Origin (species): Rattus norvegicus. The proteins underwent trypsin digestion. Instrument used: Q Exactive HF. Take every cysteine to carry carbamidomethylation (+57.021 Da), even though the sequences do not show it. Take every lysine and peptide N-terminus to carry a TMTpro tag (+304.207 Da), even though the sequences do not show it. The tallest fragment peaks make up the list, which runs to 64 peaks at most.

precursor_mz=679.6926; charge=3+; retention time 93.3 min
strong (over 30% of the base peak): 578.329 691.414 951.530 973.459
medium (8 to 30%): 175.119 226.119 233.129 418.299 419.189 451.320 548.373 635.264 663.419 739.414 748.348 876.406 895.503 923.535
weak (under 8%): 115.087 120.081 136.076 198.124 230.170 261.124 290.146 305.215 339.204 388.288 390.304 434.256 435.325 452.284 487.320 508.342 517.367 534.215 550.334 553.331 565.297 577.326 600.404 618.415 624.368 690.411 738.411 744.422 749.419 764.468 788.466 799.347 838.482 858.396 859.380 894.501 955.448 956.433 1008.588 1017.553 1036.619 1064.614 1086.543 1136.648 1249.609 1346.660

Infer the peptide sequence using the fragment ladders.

In neutral form, the 3+ precursor at m/z 679.6926 has a mass of 2036.056 Da.

Reading from the C-terminal end, the y series starts at water plus a proton (19.018):
y1 175.119: +156.101 = R
y2 290.146: +115.027 = D
y3 419.189: +129.043 = E
y4 534.215: +115.026 = D
y5 635.264: +101.049 = T
y6 748.348: +113.084 = L/I
y7 876.406: +128.058 = Q
y8 973.459: +97.053 = P
y9 1086.543: +113.084 = L/I
y10 1249.609: +163.066 = Y
y11 1346.660: +97.051 = P
Beyond the last y ion, up to the whole peptide (MH+): 690.40 = an unread stretch

In the b series, reading runs from the N-terminus and begins at a proton (1.007):
b1 418.299: +417.292 = L/I with the terminal +304.21
b2 578.329: +160.030 = C(+57.02)
b3 691.414: +113.085 = L/I
b4 788.466: +97.052 = P
b5 951.530: +163.064 = Y
b6 1064.614: +113.084 = L/I

The assignment is LCLPYIPQLTDEDR, and calculation gives its mass as 2036.057 Da. Telling L from I takes more than these masses.

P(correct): 0.99
Peaks accounted for: 136.076 [imm. Y], 175.119 [y1], 198.124 [internal PQ-CO], 226.119 [internal PQ], 233.129 [internal PY-CO], 261.124 [internal PY], 290.146 [y2], 305.215 [intact tag], 339.204 [internal IPQ], 390.304 [a1], 418.299 [b1], 419.189 [y3], 452.284 [internal IPQL], 534.215 [y4], 550.334 [a2], 578.329 [b2], 635.264 [y5], 663.419 [a3], 691.414 [b3], 748.348 [y6], 788.466 [b4], 858.396 [y7-H2O], 859.380 [y7-NH3], 876.406 [y7], 923.535 [a5], 951.530 [b5], 955.448 [y8-H2O], 956.433 [y8-NH3], 973.459 [y8], 1036.619 [a6], 1064.614 [b6], 1086.543 [y9], 1249.609 [y10], 1346.660 [y11]